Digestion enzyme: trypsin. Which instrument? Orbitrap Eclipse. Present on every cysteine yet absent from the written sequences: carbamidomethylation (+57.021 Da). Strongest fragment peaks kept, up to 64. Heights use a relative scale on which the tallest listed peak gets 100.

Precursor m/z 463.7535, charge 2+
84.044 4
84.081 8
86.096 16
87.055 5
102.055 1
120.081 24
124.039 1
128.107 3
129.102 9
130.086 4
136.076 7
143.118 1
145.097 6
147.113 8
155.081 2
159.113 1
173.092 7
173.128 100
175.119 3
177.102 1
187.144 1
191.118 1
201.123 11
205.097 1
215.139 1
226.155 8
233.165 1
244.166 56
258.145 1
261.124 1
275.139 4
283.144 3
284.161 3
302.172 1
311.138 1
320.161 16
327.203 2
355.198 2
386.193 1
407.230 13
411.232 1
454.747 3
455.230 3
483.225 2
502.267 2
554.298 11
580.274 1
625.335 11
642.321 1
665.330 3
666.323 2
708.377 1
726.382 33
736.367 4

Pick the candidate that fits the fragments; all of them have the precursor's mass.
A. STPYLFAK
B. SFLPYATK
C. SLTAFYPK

C, SLTAFYPK.

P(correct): 0.99
Labelled peaks:
- y1, 147.11
- y2, 244.17
- y3, 407.23
- y4, 554.30
- y5, 625.34
- y6, 726.38
- b2, 201.12
- b3, 302.17
- y1-H2O, 129.10
- y1-NH3, 130.09
- y2-H2O, 226.16
- y6-H2O, 708.38
- y7-H2O++, 411.23
- b3-H2O, 284.16
- b4-H2O, 355.20
- b5-H2O, 502.27
- b6-H2O, 665.33
- a2, 173.13
- prec-H2O++, 454.75
- internal TA-CO, 145.10
- internal TA-H2O, 155.08
- internal TA, 173.09
- internal LT-CO, 187.14
- internal LT, 215.14
- internal YP, 261.12
- internal FY-CO, 283.14
- internal FY, 311.14
- internal TAF, 320.16
- internal TAFY, 483.23
- imm. K-NH3, 84.08
- imm. L/I, 86.10
- imm. F, 120.08
- imm. Y, 136.08